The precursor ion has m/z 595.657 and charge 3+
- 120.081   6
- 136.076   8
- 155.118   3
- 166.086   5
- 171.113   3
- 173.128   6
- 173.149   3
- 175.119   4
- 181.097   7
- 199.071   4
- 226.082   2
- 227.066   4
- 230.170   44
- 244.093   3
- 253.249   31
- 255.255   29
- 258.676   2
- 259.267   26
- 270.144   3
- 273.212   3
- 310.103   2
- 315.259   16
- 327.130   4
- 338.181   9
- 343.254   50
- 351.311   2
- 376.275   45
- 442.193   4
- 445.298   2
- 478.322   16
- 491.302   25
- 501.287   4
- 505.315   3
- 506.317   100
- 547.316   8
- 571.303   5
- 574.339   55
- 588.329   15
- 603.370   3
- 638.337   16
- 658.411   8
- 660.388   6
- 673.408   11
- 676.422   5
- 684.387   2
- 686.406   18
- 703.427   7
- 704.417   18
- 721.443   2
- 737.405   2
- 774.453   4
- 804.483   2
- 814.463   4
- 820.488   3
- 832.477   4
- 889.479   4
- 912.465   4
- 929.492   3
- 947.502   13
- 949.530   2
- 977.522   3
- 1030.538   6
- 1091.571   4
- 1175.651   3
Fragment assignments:
| m/z | ion |
|---|---|
| 376.275 | y1 |
| 491.302 | y2 |
| 638.337 | y3 |
| 737.405 | y4 |
| 343.254 | b1 |
| 506.317 | b2 |
| 603.370 | b3 |
| 704.417 | b4 |
| 832.477 | b5 |
| 947.502 | b6 |
| 574.339 | y3-CH4SO |
| 673.408 | y4-CH4SO |
| 774.453 | y5-CH4SO |
| 889.479 | y6-CH4SO |
| 686.406 | b4-H2O |
| 814.463 | b5-H2O |
| 929.492 | b6-H2O |
| 1030.538 | b7-H2O |
| 315.259 | a1 |
| 478.322 | a2 |
| 676.422 | a4 |
| 804.483 | a5 |
| 244.093 | internal QD |
| 442.193 | internal PTQD |
| 136.076 | immonium Y |
| 230.170 | tag ion |
Top candidate: (tmt)-LYPTQDTVM(ox)DK(tmt) (0.99)
Calculated monoisotopic mass: 1783.9432 Da
Backbone bonds with an ion: 10 of 10
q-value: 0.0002
Organism: Pisum sativum
Observed mass: 1783.949 Da
Order taken from the database: none

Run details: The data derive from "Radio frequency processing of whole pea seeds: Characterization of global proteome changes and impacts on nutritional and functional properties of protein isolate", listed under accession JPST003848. The sample was prepared from Lathyrus oleraceus subsp. oleraceus. Sample conditions: material: seed protein isolate. Protease for the digest: trypsin. Instrument: Q Exactive.